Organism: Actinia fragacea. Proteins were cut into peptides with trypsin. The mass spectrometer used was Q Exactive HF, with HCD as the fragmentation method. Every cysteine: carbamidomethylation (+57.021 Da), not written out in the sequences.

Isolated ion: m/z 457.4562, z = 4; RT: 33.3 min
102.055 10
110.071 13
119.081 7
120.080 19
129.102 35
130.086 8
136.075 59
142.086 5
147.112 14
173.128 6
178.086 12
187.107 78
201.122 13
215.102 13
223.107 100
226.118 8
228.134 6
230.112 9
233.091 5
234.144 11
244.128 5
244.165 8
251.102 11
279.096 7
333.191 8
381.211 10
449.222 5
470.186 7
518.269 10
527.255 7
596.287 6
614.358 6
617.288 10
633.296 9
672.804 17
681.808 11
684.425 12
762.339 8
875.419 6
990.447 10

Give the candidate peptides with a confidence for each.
{"SYDVEDKDLEDHFSK": "very strong"}

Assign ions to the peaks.
102.055 (imm(E)), 110.071 (imm(H)), 120.080 (imm(F)), 129.102 (y1-H2O), 130.086 (y1-NH3), 136.075 (imm(Y)), 147.112 (y1), 187.107 (internal DV-CO), 215.102 (internal DV), 223.107 (a2), 233.091 (b2-H2O), 234.144 (y2), 244.128 (internal DK), 251.102 (b2), 279.096 (internal YD), 381.211 (y3), 518.269 (y4), 617.288 (y10^2), 633.296 (y5), 672.804 (y11-H2O^2), 681.808 (y11^2), 762.339 (y6), 875.419 (y7), 990.447 (y8)

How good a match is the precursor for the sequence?
The expected m/z is 457.4574, making the error -2.7 ppm.

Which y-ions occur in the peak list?
y1, y2, y3, y4, y5, y6, y7, y8, y10 and y11.

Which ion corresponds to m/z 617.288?
m/z 617.288 is identified as y10^2, representing the last 10 residues (DKDLEDHFSK), charge 2+.

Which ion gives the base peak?
m/z 223.107 is a2: the first 2 residues (SY), charge 1+, minus CO.